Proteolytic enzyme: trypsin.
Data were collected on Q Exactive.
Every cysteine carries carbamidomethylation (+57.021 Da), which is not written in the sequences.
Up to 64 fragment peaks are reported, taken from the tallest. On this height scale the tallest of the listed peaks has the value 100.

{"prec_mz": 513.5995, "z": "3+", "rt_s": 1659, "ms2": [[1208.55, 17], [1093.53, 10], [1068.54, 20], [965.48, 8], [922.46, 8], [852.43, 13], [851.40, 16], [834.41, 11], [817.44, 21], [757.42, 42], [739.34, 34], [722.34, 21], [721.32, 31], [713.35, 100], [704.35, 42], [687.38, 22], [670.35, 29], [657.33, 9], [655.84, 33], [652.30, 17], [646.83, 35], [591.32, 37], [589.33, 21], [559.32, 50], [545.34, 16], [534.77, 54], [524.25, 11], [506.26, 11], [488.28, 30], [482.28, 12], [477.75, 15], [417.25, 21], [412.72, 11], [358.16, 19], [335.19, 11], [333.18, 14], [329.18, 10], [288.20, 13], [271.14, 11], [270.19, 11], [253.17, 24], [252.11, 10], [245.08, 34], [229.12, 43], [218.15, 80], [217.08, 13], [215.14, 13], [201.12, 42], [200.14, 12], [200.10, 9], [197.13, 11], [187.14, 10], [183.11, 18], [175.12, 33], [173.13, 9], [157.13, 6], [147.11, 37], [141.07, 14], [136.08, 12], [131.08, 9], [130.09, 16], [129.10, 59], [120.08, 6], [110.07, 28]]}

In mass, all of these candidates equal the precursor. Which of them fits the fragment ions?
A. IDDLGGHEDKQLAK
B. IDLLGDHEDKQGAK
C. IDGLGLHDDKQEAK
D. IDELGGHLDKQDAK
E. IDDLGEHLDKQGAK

Selected: D, IDELGGHLDKQDAK.

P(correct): 99%
Interpreted peaks: {"110.07": "immonium H", "129.10": "y1-H2O", "130.09": "y1-NH3", "147.11": "y1", "200.14": "y2-H2O", "201.12": "a2", "217.08": "int DE-CO", "218.15": "y2", "229.12": "b2", "245.08": "int DE", "252.11": "int GGH", "333.18": "y3", "358.16": "b3", "477.75": "y8²⁺", "506.26": "y9²⁺", "534.77": "y10²⁺", "589.33": "y5", "591.32": "y11²⁺", "646.83": "y12-H2O²⁺", "655.84": "y12²⁺", "704.35": "y6", "713.35": "y13²⁺", "817.44": "y7", "1068.54": "y10"}